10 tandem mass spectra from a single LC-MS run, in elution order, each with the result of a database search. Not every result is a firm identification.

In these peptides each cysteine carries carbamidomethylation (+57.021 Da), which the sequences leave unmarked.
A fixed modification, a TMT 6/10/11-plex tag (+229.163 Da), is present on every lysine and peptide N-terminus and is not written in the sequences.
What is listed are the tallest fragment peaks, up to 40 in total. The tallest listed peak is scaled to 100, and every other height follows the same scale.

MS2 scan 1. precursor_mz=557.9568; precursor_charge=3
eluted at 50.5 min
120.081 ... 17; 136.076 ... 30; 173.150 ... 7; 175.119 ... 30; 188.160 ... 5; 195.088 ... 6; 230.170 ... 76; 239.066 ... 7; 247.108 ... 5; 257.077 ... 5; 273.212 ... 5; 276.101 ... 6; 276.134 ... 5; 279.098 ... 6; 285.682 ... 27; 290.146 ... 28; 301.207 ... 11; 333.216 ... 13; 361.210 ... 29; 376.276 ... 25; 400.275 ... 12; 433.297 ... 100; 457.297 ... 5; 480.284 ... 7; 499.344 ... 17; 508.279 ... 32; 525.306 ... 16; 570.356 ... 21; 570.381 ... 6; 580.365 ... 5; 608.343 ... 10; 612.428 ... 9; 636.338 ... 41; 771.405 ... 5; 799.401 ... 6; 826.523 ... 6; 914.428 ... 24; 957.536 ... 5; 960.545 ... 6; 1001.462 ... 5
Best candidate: MFQYDSTHGK
Probability correct: 99%
Monoisotopic mass: 1670.8492 Da | Intensity explained: 71% | Stretches of unproven order: none
Ions assigned:
120.081 ... 17 <imm F>; 136.076 ... 30 <imm Y>; 173.150 ... 7 <unassigned>; 175.119 ... 30 <unassigned>; 188.160 ... 5 <unassigned>; 195.088 ... 6 <int HG>; 230.170 ... 76 <whole tag>; 239.066 ... 7 <unassigned>; 247.108 ... 5 <unassigned>; 257.077 ... 5 <unassigned>; 273.212 ... 5 <unassigned>; 276.101 ... 6 <unassigned>; 276.134 ... 5 <int FQ>; 279.098 ... 6 <int YD>; 285.682 ... 27 <y3(2+)>; 290.146 ... 28 <unassigned>; 301.207 ... 11 <unassigned>; 333.216 ... 13 <a1>; 361.210 ... 29 <b1>; 376.276 ... 25 <y1>; 400.275 ... 12 <unassigned>; 433.297 ... 100 <y2>; 457.297 ... 5 <unassigned>; 480.284 ... 7 <a2>; 499.344 ... 17 <unassigned>; 508.279 ... 32 <b2>; 525.306 ... 16 <unassigned>; 570.356 ... 21 <y3>; 570.381 ... 6 <unassigned>; 580.365 ... 5 <unassigned>; 608.343 ... 10 <a3>; 612.428 ... 9 <unassigned>; 636.338 ... 41 <b3>; 771.405 ... 5 <a4>; 799.401 ... 6 <b4>; 826.523 ... 6 <unassigned>; 914.428 ... 24 <b5>; 957.536 ... 5 <unassigned>; 960.545 ... 6 <unassigned>; 1001.462 ... 5 <b6>

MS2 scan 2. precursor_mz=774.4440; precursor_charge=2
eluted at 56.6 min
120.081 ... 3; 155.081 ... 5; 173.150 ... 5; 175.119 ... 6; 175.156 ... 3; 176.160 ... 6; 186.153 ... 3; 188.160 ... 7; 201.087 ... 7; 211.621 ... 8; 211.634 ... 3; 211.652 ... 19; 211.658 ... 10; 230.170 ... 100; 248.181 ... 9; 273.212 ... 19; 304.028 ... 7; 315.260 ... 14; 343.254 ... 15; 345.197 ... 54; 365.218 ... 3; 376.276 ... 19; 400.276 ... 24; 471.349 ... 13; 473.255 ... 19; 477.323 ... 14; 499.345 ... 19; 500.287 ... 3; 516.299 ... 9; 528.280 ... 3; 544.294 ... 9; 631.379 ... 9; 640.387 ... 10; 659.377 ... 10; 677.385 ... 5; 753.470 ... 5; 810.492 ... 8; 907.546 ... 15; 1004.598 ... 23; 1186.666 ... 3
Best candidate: N[Deamidated]QAPPGLYTK
Probability correct: 99%
Monoisotopic mass: 1546.8761 Da | Intensity explained: 56% | Stretches of unproven order: none
Ions assigned:
120.081 ... 3 <unassigned>; 155.081 ... 5 <unassigned>; 173.150 ... 5 <unassigned>; 175.119 ... 6 <unassigned>; 175.156 ... 3 <unassigned>; 176.160 ... 6 <unassigned>; 186.153 ... 3 <unassigned>; 188.160 ... 7 <unassigned>; 201.087 ... 7 <unassigned>; 211.621 ... 8 <unassigned>; 211.634 ... 3 <unassigned>; 211.652 ... 19 <unassigned>; 211.658 ... 10 <unassigned>; 230.170 ... 100 <whole tag>; 248.181 ... 9 <unassigned>; 273.212 ... 19 <unassigned>; 304.028 ... 7 <unassigned>; 315.260 ... 14 <unassigned>; 343.254 ... 15 <unassigned>; 345.197 ... 54 <b1>; 365.218 ... 3 <int PPGL>; 376.276 ... 19 <y1>; 400.276 ... 24 <unassigned>; 471.349 ... 13 <unassigned>; 473.255 ... 19 <b2>; 477.323 ... 14 <y2>; 499.345 ... 19 <unassigned>; 500.287 ... 3 <unassigned>; 516.299 ... 9 <a3>; 528.280 ... 3 <int PPGLY>; 544.294 ... 9 <b3>; 631.379 ... 9 <unassigned>; 640.387 ... 10 <y3>; 659.377 ... 10 <unassigned>; 677.385 ... 5 <unassigned>; 753.470 ... 5 <y4>; 810.492 ... 8 <y5>; 907.546 ... 15 <y6>; 1004.598 ... 23 <y7>; 1186.666 ... 3 <y9-NH3>

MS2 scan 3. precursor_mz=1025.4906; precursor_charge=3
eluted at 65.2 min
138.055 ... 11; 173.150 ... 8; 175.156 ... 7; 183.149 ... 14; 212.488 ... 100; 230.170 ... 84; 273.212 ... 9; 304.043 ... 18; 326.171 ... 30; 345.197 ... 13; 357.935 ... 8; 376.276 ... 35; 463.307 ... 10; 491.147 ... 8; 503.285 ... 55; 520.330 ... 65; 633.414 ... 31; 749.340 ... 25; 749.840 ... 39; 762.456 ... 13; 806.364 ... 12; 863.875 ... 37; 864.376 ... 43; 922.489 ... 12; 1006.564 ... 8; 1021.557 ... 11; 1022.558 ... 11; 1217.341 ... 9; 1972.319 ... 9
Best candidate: DKSTDCCGDNDPIDVCEIGSK with an M+2 precursor
Probability correct: 99%
Monoisotopic mass: 3071.4454 Da | Intensity explained: 72% | Stretches of unproven order: K2-D5, C6-D9, P12-D14
Ions assigned:
138.055 ... 11 <unassigned>; 173.150 ... 8 <unassigned>; 175.156 ... 7 <unassigned>; 183.149 ... 14 <unassigned>; 212.488 ... 100 <unassigned>; 230.170 ... 84 <whole tag>; 273.212 ... 9 <unassigned>; 304.043 ... 18 <unassigned>; 326.171 ... 30 <int DPI>; 345.197 ... 13 <b1>; 357.935 ... 8 <unassigned>; 376.276 ... 35 <y1>; 463.307 ... 10 <y2>; 491.147 ... 8 <unassigned>; 503.285 ... 55 <b5(2+)>; 520.330 ... 65 <y3>; 633.414 ... 31 <y4>; 749.340 ... 25 <b9(2+)>; 749.840 ... 39 <b9(2+) iso1>; 762.456 ... 13 <y5>; 806.364 ... 12 <b10(2+)>; 863.875 ... 37 <b11(2+)>; 864.376 ... 43 <b11(2+) iso1>; 922.489 ... 12 <y6>; 1006.564 ... 8 <unassigned>; 1021.557 ... 11 <y7>; 1022.558 ... 11 <y7 iso1>; 1217.341 ... 9 <unassigned>; 1972.319 ... 9 <unassigned>

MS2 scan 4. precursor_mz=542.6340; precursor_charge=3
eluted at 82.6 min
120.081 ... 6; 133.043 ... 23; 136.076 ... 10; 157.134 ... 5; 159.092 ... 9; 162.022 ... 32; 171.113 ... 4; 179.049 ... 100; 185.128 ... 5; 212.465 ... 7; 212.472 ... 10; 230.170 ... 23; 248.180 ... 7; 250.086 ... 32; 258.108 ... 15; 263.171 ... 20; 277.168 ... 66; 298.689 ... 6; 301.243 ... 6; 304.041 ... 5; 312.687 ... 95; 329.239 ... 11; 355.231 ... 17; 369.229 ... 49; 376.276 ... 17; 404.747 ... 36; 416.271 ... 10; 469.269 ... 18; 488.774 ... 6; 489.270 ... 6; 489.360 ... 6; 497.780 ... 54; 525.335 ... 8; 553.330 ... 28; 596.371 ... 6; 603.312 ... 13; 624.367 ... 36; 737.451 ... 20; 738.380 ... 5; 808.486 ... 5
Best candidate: VSHALAEGLGVIAC
Probability correct: 99%
Monoisotopic mass: 1624.8810 Da | Intensity explained: 79% | Stretches of unproven order: L9-I12
Ions assigned:
120.081 ... 6 <unassigned>; 133.043 ... 23 <imm C(cam)>; 136.076 ... 10 <unassigned>; 157.134 ... 5 <int AL-CO>; 159.092 ... 9 <unassigned>; 162.022 ... 32 <unassigned>; 171.113 ... 4 <int GL>; 179.049 ... 100 <y1>; 185.128 ... 5 <int AL>; 212.465 ... 7 <unassigned>; 212.472 ... 10 <unassigned>; 230.170 ... 23 <whole tag>; 248.180 ... 7 <unassigned>; 250.086 ... 32 <y2>; 258.108 ... 15 <int AEG>; 263.171 ... 20 <unassigned>; 277.168 ... 66 <b3(2+)>; 298.689 ... 6 <unassigned>; 301.243 ... 6 <a1>; 304.041 ... 5 <unassigned>; 312.687 ... 95 <b4(2+)>; 329.239 ... 11 <b1>; 355.231 ... 17 <unassigned>; 369.229 ... 49 <b5(2+)>; 376.276 ... 17 <unassigned>; 404.747 ... 36 <b6(2+)>; 416.271 ... 10 <b2>; 469.269 ... 18 <b7(2+)>; 488.774 ... 6 <b8-H2O(2+)>; 489.270 ... 6 <unassigned>; 489.360 ... 6 <unassigned>; 497.780 ... 54 <b8(2+)>; 525.335 ... 8 <a3>; 553.330 ... 28 <b3>; 596.371 ... 6 <a4>; 603.312 ... 13 <unassigned>; 624.367 ... 36 <b4>; 737.451 ... 20 <b5>; 738.380 ... 5 <unassigned>; 808.486 ... 5 <b6>

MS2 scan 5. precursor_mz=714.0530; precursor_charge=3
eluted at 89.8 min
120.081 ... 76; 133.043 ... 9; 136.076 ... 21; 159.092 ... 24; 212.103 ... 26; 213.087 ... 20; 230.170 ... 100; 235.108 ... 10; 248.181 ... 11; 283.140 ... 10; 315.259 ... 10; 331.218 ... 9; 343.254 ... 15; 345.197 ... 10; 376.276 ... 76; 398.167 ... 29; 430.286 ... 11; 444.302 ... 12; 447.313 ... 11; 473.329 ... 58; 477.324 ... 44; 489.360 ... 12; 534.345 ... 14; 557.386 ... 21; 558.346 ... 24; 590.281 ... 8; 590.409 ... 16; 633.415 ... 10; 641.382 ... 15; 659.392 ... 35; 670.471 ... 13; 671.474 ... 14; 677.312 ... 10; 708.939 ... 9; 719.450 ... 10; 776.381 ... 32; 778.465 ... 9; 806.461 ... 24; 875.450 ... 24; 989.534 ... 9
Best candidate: DNMSVVLVCFSNAPK with an M+1 precursor
Probability correct: 95%
Monoisotopic mass: 2138.1270 Da | Intensity explained: 47% | Stretches of unproven order: N2-M3, L7-A13
Ions assigned:
120.081 ... 76 <imm F>; 133.043 ... 9 <imm C(cam)>; 136.076 ... 21 <unassigned>; 159.092 ... 24 <unassigned>; 212.103 ... 26 <unassigned>; 213.087 ... 20 <unassigned>; 230.170 ... 100 <whole tag>; 235.108 ... 10 <unassigned>; 248.181 ... 11 <unassigned>; 283.140 ... 10 <int NAP>; 315.259 ... 10 <unassigned>; 331.218 ... 9 <unassigned>; 343.254 ... 15 <unassigned>; 345.197 ... 10 <b1>; 376.276 ... 76 <y1>; 398.167 ... 29 <unassigned>; 430.286 ... 11 <unassigned>; 444.302 ... 12 <unassigned>; 447.313 ... 11 <unassigned>; 473.329 ... 58 <y2>; 477.324 ... 44 <unassigned>; 489.360 ... 12 <unassigned>; 534.345 ... 14 <unassigned>; 557.386 ... 21 <unassigned>; 558.346 ... 24 <unassigned>; 590.281 ... 8 <b3>; 590.409 ... 16 <unassigned>; 633.415 ... 10 <unassigned>; 641.382 ... 15 <y4-NH3>; 659.392 ... 35 <unassigned>; 670.471 ... 13 <unassigned>; 671.474 ... 14 <unassigned>; 677.312 ... 10 <b4>; 708.939 ... 9 <unassigned>; 719.450 ... 10 <unassigned>; 776.381 ... 32 <b5>; 778.465 ... 9 <unassigned>; 806.461 ... 24 <unassigned>; 875.450 ... 24 <b6>; 989.534 ... 9 <unassigned>

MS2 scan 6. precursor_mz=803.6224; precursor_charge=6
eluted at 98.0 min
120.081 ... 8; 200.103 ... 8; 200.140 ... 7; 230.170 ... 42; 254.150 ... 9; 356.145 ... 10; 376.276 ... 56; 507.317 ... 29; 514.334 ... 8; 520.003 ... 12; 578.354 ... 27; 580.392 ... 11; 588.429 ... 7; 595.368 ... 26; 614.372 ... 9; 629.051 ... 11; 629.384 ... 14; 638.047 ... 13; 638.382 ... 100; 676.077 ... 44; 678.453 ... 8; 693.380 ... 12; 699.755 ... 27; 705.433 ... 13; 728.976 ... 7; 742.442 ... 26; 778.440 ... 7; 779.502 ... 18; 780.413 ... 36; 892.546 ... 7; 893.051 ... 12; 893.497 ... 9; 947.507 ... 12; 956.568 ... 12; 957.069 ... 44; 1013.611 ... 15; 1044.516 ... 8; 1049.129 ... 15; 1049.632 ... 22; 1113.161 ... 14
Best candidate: KQSKPVTTPEEIAQVATISAN[Deamidated]GDKDIGNIISDAMK
Probability correct: 70%
Alternatives: KQSKPVTTPEEIAQVATISANGDKDIGN[Deamidated]IISDAMK (10%)
The doubt is over which residue is modified.
Ions assigned under the best match:
120.081 ... 8 <unassigned>; 200.103 ... 8 <int AQ>; 200.140 ... 7 <unassigned>; 230.170 ... 42 <whole tag>; 254.150 ... 9 <unassigned>; 356.145 ... 10 <int PEE>; 376.276 ... 56 <y1>; 507.317 ... 29 <y2>; 514.334 ... 8 <unassigned>; 520.003 ... 12 <b8(3+)>; 578.354 ... 27 <y3>; 580.392 ... 11 <b4(2+)>; 588.429 ... 7 <unassigned>; 595.368 ... 26 <b10(3+)>; 614.372 ... 9 <unassigned>; 629.051 ... 11 <unassigned>; 629.384 ... 14 <unassigned>; 638.047 ... 13 <unassigned>; 638.382 ... 100 <b11(3+)>; 676.077 ... 44 <b12(3+)>; 678.453 ... 8 <b6(2+)>; 693.380 ... 12 <y4>; 699.755 ... 27 <b13(3+)>; 705.433 ... 13 <unassigned>; 728.976 ... 7 <b7(2+)>; 742.442 ... 26 <b14(3+)>; 778.440 ... 7 <unassigned>; 779.502 ... 18 <b8(2+)>; 780.413 ... 36 <y5>; 892.546 ... 7 <b10(2+)>; 893.051 ... 12 <b10(2+) iso1>; 893.497 ... 9 <y6>; 947.507 ... 12 <unassigned>; 956.568 ... 12 <unassigned>; 957.069 ... 44 <b11(2+)>; 1013.611 ... 15 <b12(2+)>; 1044.516 ... 8 <unassigned>; 1049.129 ... 15 <b13(2+)>; 1049.632 ... 22 <b13(2+) iso1>; 1113.161 ... 14 <b14(2+)>

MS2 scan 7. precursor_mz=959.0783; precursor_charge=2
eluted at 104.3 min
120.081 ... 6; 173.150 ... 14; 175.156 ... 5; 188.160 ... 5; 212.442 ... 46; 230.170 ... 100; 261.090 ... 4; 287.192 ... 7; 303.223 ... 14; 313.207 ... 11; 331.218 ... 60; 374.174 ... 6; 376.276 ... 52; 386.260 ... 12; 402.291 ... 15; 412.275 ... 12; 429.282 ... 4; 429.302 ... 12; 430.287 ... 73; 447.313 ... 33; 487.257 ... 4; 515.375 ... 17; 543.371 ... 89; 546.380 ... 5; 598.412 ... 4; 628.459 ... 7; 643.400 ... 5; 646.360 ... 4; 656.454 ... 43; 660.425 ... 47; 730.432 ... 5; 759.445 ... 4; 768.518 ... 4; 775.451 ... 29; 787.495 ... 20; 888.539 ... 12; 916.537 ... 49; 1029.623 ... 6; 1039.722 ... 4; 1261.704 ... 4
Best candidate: TVLIMELIN[Deamidated]NVAK
Probability correct: 99%
Monoisotopic mass: 1916.1422 Da | Intensity explained: 84% | Stretches of unproven order: none
Ions assigned:
120.081 ... 6 <unassigned>; 173.150 ... 14 <unassigned>; 175.156 ... 5 <unassigned>; 188.160 ... 5 <unassigned>; 212.442 ... 46 <unassigned>; 230.170 ... 100 <whole tag>; 261.090 ... 4 <int ME>; 287.192 ... 7 <unassigned>; 303.223 ... 14 <a1>; 313.207 ... 11 <unassigned>; 331.218 ... 60 <b1>; 374.174 ... 6 <int IME>; 376.276 ... 52 <y1>; 386.260 ... 12 <unassigned>; 402.291 ... 15 <a2>; 412.275 ... 12 <b2-H2O>; 429.282 ... 4 <unassigned>; 429.302 ... 12 <y2-H2O>; 430.287 ... 73 <b2>; 447.313 ... 33 <y2>; 487.257 ... 4 <int LIME>; 515.375 ... 17 <a3>; 543.371 ... 89 <b3>; 546.380 ... 5 <y3>; 598.412 ... 4 <unassigned>; 628.459 ... 7 <a4>; 643.400 ... 5 <y4-NH3>; 646.360 ... 4 <unassigned>; 656.454 ... 43 <b4>; 660.425 ... 47 <y4>; 730.432 ... 5 <unassigned>; 759.445 ... 4 <unassigned>; 768.518 ... 4 <unassigned>; 775.451 ... 29 <y5>; 787.495 ... 20 <b5>; 888.539 ... 12 <y6>; 916.537 ... 49 <b6>; 1029.623 ... 6 <b7>; 1039.722 ... 4 <unassigned>; 1261.704 ... 4 <y9>

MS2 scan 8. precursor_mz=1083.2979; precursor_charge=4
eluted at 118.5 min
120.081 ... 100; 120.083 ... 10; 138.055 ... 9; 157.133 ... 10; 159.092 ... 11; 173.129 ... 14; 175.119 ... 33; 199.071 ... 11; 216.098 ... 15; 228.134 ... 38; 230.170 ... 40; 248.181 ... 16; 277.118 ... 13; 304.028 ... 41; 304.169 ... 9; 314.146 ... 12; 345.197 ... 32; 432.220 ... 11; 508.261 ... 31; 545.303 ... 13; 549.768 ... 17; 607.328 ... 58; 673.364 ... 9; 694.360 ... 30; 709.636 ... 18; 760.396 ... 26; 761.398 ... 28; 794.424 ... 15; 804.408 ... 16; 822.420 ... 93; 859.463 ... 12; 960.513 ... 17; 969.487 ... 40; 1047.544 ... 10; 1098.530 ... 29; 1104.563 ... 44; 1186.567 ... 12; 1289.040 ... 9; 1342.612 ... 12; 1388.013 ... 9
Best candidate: DYVSQFESSSLGQQLNLNLLENWDTLGSTVSQLQER with an M+2 precursor
Probability correct: 80%
Ions assigned:
120.081 ... 100 <imm F>; 120.083 ... 10 <unassigned>; 138.055 ... 9 <unassigned>; 157.133 ... 10 <unassigned>; 159.092 ... 11 <imm W>; 173.129 ... 14 <unassigned>; 175.119 ... 33 <y1>; 199.071 ... 11 <unassigned>; 216.098 ... 15 <int SQ>; 228.134 ... 38 <int LN>; 230.170 ... 40 <whole tag>; 248.181 ... 16 <unassigned>; 277.118 ... 13 <int FE>; 304.028 ... 41 <unassigned>; 304.169 ... 9 <unassigned>; 314.146 ... 12 <int GQQ>; 345.197 ... 32 <b1>; 432.220 ... 11 <y3>; 508.261 ... 31 <b2>; 545.303 ... 13 <y4>; 549.768 ... 17 <unassigned>; 607.328 ... 58 <b3>; 673.364 ... 9 <y5>; 694.360 ... 30 <b4>; 709.636 ... 18 <unassigned>; 760.396 ... 26 <y6>; 761.398 ... 28 <y6 iso1>; 794.424 ... 15 <a5>; 804.408 ... 16 <b5-H2O>; 822.420 ... 93 <b5>; 859.463 ... 12 <y7>; 960.513 ... 17 <y8>; 969.487 ... 40 <b6>; 1047.544 ... 10 <y9>; 1098.530 ... 29 <b7>; 1104.563 ... 44 <y10>; 1186.567 ... 12 <unassigned>; 1289.040 ... 9 <unassigned>; 1342.612 ... 12 <b10-NH3>; 1388.013 ... 9 <unassigned>

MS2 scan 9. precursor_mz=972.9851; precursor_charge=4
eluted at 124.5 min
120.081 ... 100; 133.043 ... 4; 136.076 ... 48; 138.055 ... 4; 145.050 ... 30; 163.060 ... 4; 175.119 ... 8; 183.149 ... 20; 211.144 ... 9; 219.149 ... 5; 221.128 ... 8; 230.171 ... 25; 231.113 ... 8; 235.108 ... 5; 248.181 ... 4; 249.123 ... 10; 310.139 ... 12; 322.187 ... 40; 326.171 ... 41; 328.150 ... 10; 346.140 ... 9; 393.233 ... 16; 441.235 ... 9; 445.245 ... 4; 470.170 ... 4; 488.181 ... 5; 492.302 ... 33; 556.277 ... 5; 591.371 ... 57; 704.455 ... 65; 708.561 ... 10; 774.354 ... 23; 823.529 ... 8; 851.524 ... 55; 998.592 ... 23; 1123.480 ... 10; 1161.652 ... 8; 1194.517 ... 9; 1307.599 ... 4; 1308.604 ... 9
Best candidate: YVVLFFYPLDFTFVCPTEIIAFSDHAEDFR with an M+1 precursor
Probability correct: 90%
Monoisotopic mass: 3886.9160 Da | Intensity explained: 90% | Stretches of unproven order: P8-I19, F22-D24, H25-D28
Ions assigned:
120.081 ... 100 <imm F>; 133.043 ... 4 <imm C(cam)>; 136.076 ... 48 <imm Y>; 138.055 ... 4 <unassigned>; 145.050 ... 30 <unassigned>; 163.060 ... 4 <unassigned>; 175.119 ... 8 <y1>; 183.149 ... 20 <int PL-CO>; 211.144 ... 9 <int PL>; 219.149 ... 5 <unassigned>; 221.128 ... 8 <int FT-CO>; 230.171 ... 25 <whole tag>; 231.113 ... 8 <int FT-H2O>; 235.108 ... 5 <int FS>; 248.181 ... 4 <unassigned>; 249.123 ... 10 <int FT>; 310.139 ... 12 <int PTE-H2O>; 322.187 ... 40 <y2>; 326.171 ... 41 <int PLD>; 328.150 ... 10 <int PTE>; 346.140 ... 9 <unassigned>; 393.233 ... 16 <b1>; 441.235 ... 9 <int PTEI>; 445.245 ... 4 <unassigned>; 470.170 ... 4 <unassigned>; 488.181 ... 5 <int CPTE>; 492.302 ... 33 <b2>; 556.277 ... 5 <unassigned>; 591.371 ... 57 <b3>; 704.455 ... 65 <b4>; 708.561 ... 10 <unassigned>; 774.354 ... 23 <y6>; 823.529 ... 8 <a5>; 851.524 ... 55 <b5>; 998.592 ... 23 <b6>; 1123.480 ... 10 <y9>; 1161.652 ... 8 <b7>; 1194.517 ... 9 <y10>; 1307.599 ... 4 <y11>; 1308.604 ... 9 <y11 iso1>

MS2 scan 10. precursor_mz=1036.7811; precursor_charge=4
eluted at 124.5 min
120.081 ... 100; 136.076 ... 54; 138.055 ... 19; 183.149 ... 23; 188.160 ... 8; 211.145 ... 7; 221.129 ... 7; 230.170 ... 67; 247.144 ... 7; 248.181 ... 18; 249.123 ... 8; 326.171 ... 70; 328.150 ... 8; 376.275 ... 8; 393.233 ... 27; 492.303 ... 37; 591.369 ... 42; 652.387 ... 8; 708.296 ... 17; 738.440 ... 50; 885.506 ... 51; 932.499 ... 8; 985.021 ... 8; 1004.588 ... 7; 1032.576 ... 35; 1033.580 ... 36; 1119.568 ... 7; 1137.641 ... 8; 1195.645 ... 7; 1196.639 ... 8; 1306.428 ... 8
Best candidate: YVVFFFYPLDFTFVCPTEIIAFSDRADEFK with an M+2 precursor
Probability correct: 90%
Monoisotopic mass: 4141.0993 Da | Intensity explained: 87% | Stretches of unproven order: P8-D27, E28-F29
Ions assigned:
120.081 ... 100 <imm F>; 136.076 ... 54 <imm Y>; 138.055 ... 19 <unassigned>; 183.149 ... 23 <int PL-CO>; 188.160 ... 8 <unassigned>; 211.145 ... 7 <int PL>; 221.129 ... 7 <int FT-CO>; 230.170 ... 67 <whole tag>; 247.144 ... 7 <int VF>; 248.181 ... 18 <unassigned>; 249.123 ... 8 <int FT>; 326.171 ... 70 <int PLD>; 328.150 ... 8 <int PTE>; 376.275 ... 8 <y1>; 393.233 ... 27 <b1>; 492.303 ... 37 <b2>; 591.369 ... 42 <b3>; 652.387 ... 8 <y3>; 708.296 ... 17 <unassigned>; 738.440 ... 50 <b4>; 885.506 ... 51 <b5>; 932.499 ... 8 <unassigned>; 985.021 ... 8 <unassigned>; 1004.588 ... 7 <a6>; 1032.576 ... 35 <b6>; 1033.580 ... 36 <b6 iso1>; 1119.568 ... 7 <unassigned>; 1137.641 ... 8 <unassigned>; 1195.645 ... 7 <b7>; 1196.639 ... 8 <b7 iso1>; 1306.428 ... 8 <unassigned>

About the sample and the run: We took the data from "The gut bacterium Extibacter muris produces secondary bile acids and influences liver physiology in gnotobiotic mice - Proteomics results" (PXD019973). Sample species: Mus musculus. The sample: material: liver. Digest: trypsin. What were the spectra measured on? Q Exactive HF.